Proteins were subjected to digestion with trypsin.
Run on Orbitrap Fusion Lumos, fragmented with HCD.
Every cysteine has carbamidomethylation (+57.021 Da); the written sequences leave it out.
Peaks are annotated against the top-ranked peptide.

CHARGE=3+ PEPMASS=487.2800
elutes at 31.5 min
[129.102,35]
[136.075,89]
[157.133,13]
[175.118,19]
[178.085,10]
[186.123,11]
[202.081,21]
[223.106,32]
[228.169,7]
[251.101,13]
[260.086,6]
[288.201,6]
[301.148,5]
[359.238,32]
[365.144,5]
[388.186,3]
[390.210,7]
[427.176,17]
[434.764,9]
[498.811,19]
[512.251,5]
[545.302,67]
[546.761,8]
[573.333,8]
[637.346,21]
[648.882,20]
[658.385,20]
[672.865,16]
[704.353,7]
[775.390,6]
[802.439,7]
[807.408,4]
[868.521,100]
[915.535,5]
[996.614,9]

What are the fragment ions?
* 136.075 = imm Y
* 175.118 = y1
* 202.081 = int(SN)
* 223.106 = a2
* 228.169 = int(VK)
* 251.101 = b2
* 288.201 = y2
* 301.148 = int(SNV)
* 359.238 = y3
* 365.144 = b3
* 434.764 = y8^2+
* 498.811 = y9^2+
* 545.302 = y5
* 648.882 = y12^2+
* 658.385 = y6
* 802.439 = b7
* 868.521 = y8
* 996.614 = y9

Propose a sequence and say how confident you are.
YSNVKPLLGEAIR 99%

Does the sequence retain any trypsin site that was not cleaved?
No missed cleavages.

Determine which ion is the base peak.
m/z 868.521 corresponds to y8, i.e. the last 8 residues (PLLGEAIR), charge 1+.